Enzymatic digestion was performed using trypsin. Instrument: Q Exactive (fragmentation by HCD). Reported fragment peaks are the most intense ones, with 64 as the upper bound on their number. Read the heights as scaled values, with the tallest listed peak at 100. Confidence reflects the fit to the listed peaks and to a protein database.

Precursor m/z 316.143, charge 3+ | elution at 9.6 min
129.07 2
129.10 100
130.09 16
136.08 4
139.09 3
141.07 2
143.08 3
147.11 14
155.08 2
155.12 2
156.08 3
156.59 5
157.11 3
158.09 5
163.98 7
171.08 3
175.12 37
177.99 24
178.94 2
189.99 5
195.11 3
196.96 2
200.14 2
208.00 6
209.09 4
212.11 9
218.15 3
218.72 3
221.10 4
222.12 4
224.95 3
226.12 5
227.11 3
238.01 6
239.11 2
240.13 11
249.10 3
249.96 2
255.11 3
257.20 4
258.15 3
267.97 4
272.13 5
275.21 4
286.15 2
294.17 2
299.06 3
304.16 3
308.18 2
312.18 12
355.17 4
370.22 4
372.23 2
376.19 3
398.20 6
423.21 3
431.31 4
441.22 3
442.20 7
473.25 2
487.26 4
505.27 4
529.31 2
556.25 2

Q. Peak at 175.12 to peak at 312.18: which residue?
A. The interval measures 137.06 and matches histidine (H), residue mass 137.06.

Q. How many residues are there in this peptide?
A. The peptide is 7 residues long.

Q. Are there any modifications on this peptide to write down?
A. Yes, the peptide carries oxidation on M2.

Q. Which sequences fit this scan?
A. SM[Oxidation]RDEHR
Match probability: 0.98

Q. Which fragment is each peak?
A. 175.12 = y1, 312.18 = y2, 212.11 = y3-H2O++, 442.20 = b4-CH4SO, 156.59 = y2++, 158.09 = y1-NH3, 441.22 = y3, 157.11 = y1-H2O, 171.08 = b2-CH4SO, 423.21 = y3-H2O, 556.25 = y4, 294.17 = y2-H2O

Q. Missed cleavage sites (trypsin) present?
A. 1 missed, following R3.

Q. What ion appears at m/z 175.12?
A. m/z 175.12 is identified as y1, representing the last residue (R), charge 1+.

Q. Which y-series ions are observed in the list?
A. y1, y2, y3 and y4.